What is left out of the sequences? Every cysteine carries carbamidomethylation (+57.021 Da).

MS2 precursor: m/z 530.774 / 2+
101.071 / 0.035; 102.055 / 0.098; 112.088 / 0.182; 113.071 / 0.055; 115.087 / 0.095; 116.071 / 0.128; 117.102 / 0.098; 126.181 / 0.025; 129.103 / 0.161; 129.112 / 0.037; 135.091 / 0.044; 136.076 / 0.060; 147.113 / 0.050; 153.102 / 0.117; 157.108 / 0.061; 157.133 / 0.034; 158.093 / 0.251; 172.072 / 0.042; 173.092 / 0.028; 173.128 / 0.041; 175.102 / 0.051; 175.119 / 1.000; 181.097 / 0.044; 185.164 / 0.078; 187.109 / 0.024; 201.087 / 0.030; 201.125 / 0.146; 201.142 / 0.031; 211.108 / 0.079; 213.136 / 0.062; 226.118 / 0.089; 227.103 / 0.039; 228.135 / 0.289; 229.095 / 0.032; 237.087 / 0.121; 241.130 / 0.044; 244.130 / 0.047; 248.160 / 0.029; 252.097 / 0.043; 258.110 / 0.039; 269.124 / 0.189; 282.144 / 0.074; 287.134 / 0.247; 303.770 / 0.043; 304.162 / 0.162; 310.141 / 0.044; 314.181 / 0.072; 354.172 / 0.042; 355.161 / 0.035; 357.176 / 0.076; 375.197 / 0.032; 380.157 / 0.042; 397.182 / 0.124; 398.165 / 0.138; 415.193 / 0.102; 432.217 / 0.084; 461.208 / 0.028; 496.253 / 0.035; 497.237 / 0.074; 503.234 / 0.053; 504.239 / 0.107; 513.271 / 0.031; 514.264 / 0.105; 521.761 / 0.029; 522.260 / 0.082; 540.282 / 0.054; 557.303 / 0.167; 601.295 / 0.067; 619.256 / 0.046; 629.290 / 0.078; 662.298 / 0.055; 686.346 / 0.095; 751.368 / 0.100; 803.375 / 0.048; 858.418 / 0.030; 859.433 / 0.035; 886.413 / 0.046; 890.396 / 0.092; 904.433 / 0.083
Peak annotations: 175.12 is y1 | 158.09 is y1-NH3 | 287.13 is y2-NH3 | 112.09 is imm(R-NH3) | 557.30 is b5 | 304.16 is y2 | 504.24 is y4 | 102.06 is imm(E) | 686.35 is b6 | 904.43 is y8 | 522.26 is precursor-NH3 2+ | 157.11 is y1-H2O | 540.28 is b5-NH3 | 803.38 is y7 | 619.26 is y5 | 886.41 is b8 | 310.14 is y5 2+ | 241.13 is b2-NH3 | 129.11 is a1 | 375.20 is y3 | 521.76 is precursor-H2O 2+
Top hit: RTALDEAER, 99%
Modified residues: none
Theoretical neutral mass: 1059.5309 Da
Intensity explained: 42%
Protein's organism: Drosophila melanogaster
Order taken from the database: A3-L4

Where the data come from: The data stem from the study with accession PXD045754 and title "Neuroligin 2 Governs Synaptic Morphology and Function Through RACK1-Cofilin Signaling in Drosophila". The sample material stems from Drosophila melanogaster. The sample: extract: affinity pull-down. Proteolysis: trypsin. MS/MS on Q Exactive, fragmentation by HCD.